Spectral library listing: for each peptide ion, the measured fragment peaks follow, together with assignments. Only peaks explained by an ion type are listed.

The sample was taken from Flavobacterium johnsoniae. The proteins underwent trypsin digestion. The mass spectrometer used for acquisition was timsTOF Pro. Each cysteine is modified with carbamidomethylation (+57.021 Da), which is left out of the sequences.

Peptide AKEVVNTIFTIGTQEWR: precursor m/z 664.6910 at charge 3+
(329.1761 13) (b3)
(380.1773 9) (y6-NH3(2+))
(490.2432 14) (y3)
(495.7545 11) (y8(2+))
(527.3106 12) (b5)
(543.7965 9) (b10-NH3(2+))
(560.7841 8) (y9-NH3(2+))
(569.2832 11) (y9(2+))
(569.7896 13) (y9(2+) isotope)
(600.3464 18) (b11-NH3(2+))
(618.3030 19) (y4)
(659.0259 10) (p-NH3(3+))
(678.8809 8) (b13-H2O(2+))
(719.3452 28) (y5)
(724.4058 8) (b7-H2O)
(758.3519 16) (y6-H2O)
(776.3618 100) (y6)
(889.4490 32) (y7)
(1002.5611 8) (b9)
(1086.6021 11) (b10-NH3)
(1103.5881 8) (b10)
(1137.5760 13) (y9)
ID confidence: 0.99